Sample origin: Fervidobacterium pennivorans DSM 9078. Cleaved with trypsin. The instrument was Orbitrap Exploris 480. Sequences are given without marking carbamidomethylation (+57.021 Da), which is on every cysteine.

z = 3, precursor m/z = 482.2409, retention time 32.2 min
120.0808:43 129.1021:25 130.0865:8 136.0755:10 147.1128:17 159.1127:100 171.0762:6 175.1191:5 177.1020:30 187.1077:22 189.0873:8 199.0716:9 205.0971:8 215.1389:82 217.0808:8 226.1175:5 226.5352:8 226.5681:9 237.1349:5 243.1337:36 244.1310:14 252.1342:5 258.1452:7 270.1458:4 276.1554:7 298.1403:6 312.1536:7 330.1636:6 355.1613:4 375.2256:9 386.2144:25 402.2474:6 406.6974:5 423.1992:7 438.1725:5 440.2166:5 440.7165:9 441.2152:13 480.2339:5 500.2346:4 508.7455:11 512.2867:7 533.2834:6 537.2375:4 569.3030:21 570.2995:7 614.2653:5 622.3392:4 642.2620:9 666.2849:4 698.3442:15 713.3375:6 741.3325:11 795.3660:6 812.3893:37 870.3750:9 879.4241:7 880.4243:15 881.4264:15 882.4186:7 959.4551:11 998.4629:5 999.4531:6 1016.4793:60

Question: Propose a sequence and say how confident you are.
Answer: LESVGFNEGHVEK
Assignment confidence: 0.99

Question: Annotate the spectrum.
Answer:
| m/z | ion |
|---|---|
| 147.1128 | y1 +K |
| 276.1554 | y2 +E |
| 375.2256 | y3 +V |
| 512.2867 | y4 +H |
| 569.3030 | y5 +G |
| 698.3442 | y6 +E |
| 812.3893 | y7 +N |
| 406.6974 | y7^2+ |
| 959.4551 | y8 +F |
| 480.2339 | y8^2+ |
| 1016.4793 | y9 +G |
| 508.7455 | y9^2+ |
| 243.1337 | b2 +LE |
| 330.1636 | b3 +S |
| 129.1021 | y1-H2O |
| 130.0865 | y1-NH3 |
| 258.1452 | y2-H2O |
| 795.3660 | y7-NH3 |
| 998.4629 | y9-H2O |
| 999.4531 | y9-NH3 |
| 500.2346 | y9-NH3^2+ |
| 312.1536 | b3-H2O |
| 215.1389 | a2 |
| 159.1127 | int. SV-CO |
| 177.1020 | int. GF-CO |
| 187.1077 | int. SV |
| 189.0873 | int. ES-CO |
| 199.0716 | int. ES-H2O |
| 205.0971 | int. GF |
| 217.0808 | int. ES |
| 226.1175 | int. SVG-H2O |
| 237.1349 | int. HV |
| 244.1310 | int. SVG |
| 423.1992 | int. EGHV |
| 438.1725 | int. NEGH |
| 120.0808 | F immonium |

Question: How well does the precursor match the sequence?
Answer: m/z calculated: 482.2404. Resulting error: +1.0 ppm.